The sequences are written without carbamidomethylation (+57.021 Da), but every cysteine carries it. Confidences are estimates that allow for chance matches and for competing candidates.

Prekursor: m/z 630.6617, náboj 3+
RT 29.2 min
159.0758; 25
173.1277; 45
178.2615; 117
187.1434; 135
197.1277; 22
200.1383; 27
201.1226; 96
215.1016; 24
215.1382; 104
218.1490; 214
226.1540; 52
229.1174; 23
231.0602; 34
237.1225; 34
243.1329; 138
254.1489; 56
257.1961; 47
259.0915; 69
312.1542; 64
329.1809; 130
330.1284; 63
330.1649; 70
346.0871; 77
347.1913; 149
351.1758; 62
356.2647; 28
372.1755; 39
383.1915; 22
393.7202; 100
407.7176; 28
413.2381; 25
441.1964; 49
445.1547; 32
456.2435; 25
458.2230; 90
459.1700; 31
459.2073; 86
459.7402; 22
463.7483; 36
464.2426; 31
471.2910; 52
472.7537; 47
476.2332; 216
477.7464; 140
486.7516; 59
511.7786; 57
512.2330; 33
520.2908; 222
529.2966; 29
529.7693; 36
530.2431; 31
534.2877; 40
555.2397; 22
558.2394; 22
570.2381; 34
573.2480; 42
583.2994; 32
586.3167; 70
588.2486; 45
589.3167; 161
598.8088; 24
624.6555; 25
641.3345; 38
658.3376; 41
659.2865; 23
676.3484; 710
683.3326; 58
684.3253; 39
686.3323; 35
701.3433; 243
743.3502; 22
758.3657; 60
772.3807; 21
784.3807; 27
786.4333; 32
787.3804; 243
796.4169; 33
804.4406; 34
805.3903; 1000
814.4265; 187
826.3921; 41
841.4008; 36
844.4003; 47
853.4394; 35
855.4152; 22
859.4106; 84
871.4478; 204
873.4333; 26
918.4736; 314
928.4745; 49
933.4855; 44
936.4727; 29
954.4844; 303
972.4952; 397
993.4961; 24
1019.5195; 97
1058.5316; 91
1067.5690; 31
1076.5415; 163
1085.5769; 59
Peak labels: 218.1490 (y(2)+ +AK), 347.1913 (y(3)+ +E), 476.2332 (y(4)+ +E), 589.3167 (y(5)+ +L), 676.3484 (y(6)+ +S), 805.3903 (y(7)+ +E), 918.4736 (y(8)+ +I), 459.7402 (y(8)++), 1019.5195 (y(9)+ +T), 1076.5415 (y(10)+ +G), 257.1961 (b(2)+ +KK), 356.2647 (b(3)+ +V), 471.2910 (b(4)+ +D), 586.3167 (b(5)+ +D), 701.3433 (b(6)+ +D), 351.1758 (b(6)++), 814.4265 (b(7)+ +L), 407.7176 (b(7)++), 871.4478 (b(8)+ +G), 972.4952 (b(9)+ +T), 486.7516 (b(9)++), 1085.5769 (b(10)+ +I), 200.1383 (y(2)-H2O+), 201.1226 (y(2)-NH3+), 329.1809 (y(3)-H2O+), 330.1649 (y(3)-NH3+), 458.2230 (y(4)-H2O+), 459.2073 (y(4)-NH3+), 658.3376 (y(6)-H2O+), 787.3804 (y(7)-H2O+), 1058.5316 (y(10)-H2O+), 529.7693 (y(10)-H2O++), 683.3326 (b(6)-H2O+), 796.4169 (b(7)-H2O+), 853.4394 (b(8)-H2O+), 954.4844 (b(9)-H2O+), 477.7464 (b(9)-H2O++), 1067.5690 (b(10)-H2O+), 534.2877 (b(10)-H2O++), 598.8088 (b(11)-H2O++), 786.4333 (a(7)+), 624.6555 (prec-H2O+++), 159.0758 (internal-GT), 187.1434 (internal-TI-CO), 197.1277 (internal-TI-H2O), 215.1016 (internal-VD), 215.1382 (internal-TI), 229.1174 (internal-DL), 231.0602 (internal-DD), 243.1329 (internal-IE), 259.0915 (internal-EE), 330.1284 (internal-VDD), 346.0871 (internal-DDD), 372.1755 (internal-LEE), 445.1547 (internal-VDDD), 459.1700 (internal-DDDL)
Potential peptides: {"KKVDDDLGTIESLEEAK": 0.99}
Elemental formula: C80H136N20O32
Monoisotopic mass: 1888.9630 Da
Error: +0.2 ppm
Intensity explained: 78%
Bonds covered: 14 of 16
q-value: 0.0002
From protein: Myosin-10 (MYH10, P35580)
Position in protein: 1378-1394
Precursor neutral mass: 1888.963 Da

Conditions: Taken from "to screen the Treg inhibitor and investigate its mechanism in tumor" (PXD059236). The sample analysed here came from Homo sapiens. The sample: strain: HEK293T expressing RUNX1-Clu-Myc; genotype: overexpression of RUNX1-Clu-Myc; treatment: MG132 then Lanatoside C; dose: MG132 5 µM; time: MG132 1 h, then Lanatoside C 6 h. Digest: trypsin. The fragmentation method was HCD, and the measurements were made on Orbitrap Fusion Lumos.